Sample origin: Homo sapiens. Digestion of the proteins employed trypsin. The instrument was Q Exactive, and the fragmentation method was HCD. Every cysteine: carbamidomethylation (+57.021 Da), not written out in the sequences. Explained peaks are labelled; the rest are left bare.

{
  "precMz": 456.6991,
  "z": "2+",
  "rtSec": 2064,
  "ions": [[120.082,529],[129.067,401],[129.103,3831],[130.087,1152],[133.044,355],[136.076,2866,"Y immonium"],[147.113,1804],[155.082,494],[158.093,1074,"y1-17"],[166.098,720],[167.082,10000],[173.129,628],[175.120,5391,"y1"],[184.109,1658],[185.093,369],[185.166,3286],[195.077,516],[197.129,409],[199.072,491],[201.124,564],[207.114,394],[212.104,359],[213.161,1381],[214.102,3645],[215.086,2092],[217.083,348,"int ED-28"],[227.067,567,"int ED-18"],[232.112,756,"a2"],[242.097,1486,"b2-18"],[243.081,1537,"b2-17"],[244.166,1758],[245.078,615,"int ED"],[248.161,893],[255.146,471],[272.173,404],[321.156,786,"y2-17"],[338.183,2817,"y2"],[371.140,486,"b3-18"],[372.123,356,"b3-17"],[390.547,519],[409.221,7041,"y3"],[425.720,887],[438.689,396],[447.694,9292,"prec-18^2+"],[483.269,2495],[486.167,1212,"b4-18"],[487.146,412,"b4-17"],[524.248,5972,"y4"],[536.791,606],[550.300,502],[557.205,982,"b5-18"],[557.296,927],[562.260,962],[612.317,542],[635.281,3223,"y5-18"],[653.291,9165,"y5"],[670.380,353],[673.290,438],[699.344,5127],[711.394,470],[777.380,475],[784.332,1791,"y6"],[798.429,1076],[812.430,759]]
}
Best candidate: QMEDAYR (almost certain, 99%)
Modifications: none
Chemical formula: C37H57N11O14S
Calculated mass: 911.3807 Da
Precursor mass error: +3.2 ppm
Backbone bonds with an ion: 6 of 6
Observed mass: 911.384 Da
Residues the ladder does not order: none